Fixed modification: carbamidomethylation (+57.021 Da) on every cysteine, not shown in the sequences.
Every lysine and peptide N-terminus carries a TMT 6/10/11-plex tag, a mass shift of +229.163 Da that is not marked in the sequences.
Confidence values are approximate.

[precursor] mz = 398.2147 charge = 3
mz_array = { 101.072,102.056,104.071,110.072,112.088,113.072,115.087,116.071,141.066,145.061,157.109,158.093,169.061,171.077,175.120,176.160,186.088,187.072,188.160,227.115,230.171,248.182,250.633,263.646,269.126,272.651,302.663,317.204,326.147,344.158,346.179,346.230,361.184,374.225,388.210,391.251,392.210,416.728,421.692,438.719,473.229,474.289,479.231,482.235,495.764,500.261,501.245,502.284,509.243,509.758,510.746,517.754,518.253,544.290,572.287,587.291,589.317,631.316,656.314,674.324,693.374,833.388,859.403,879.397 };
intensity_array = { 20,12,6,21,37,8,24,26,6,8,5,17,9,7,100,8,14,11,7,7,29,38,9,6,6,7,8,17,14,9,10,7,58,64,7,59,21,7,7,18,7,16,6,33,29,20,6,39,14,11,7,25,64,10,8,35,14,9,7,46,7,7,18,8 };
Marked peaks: imm(Q) = 101.072; imm(E) = 102.056; imm(R-NH3) = 112.088; y1-H2O = 157.109; y1-NH3 = 158.093; internal GE-H2O = 169.061; y1 = 175.120; internal GQ = 186.088; internal GE = 187.072; intact tag = 230.171; y4-NH3^2 = 250.633; y5^2 = 302.663; b1 = 317.204; y3-NH3 = 344.158; y6^2 = 346.179; a2 = 346.230; y3 = 361.184; b2 = 374.225; precursor-H2O^3 = 392.210; b6^2 = 416.728; y8^2 = 438.719; a3 = 474.289; y4-NH3 = 500.261; b8-NH3^2 = 501.245; b3 = 502.284; b8^2 = 509.758; b4-NH3 = 572.287; y5-NH3 = 587.291; b4 = 589.317; y6-NH3 = 674.324; y8-NH3 = 859.403
Putative peptide: SGQSSRGER (almost certain)
Mods: only the fixed ones | Calculated mass: 1191.6159 Da | Explained intensity: 58% | Bond coverage: 6 of 8 | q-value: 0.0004 | From protein: Hornerin (HRNR, Q86YZ3) | Protein's organism: Homo sapiens | Observed mass: 1191.622 Da | Order not shown by the fragments: S5-R6, G7-E8

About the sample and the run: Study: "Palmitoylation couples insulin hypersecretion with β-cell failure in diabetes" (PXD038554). The sample under study is from Mus musculus. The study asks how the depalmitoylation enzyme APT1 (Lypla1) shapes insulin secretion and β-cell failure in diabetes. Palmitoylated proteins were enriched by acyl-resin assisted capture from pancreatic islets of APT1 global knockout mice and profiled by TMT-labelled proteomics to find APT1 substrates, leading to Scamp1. Experimental condition: material: pancreatic islets; extract: acyl-RAC palmitoylated protein enrichment. Cleaved with trypsin. Measured on Q Exactive HF.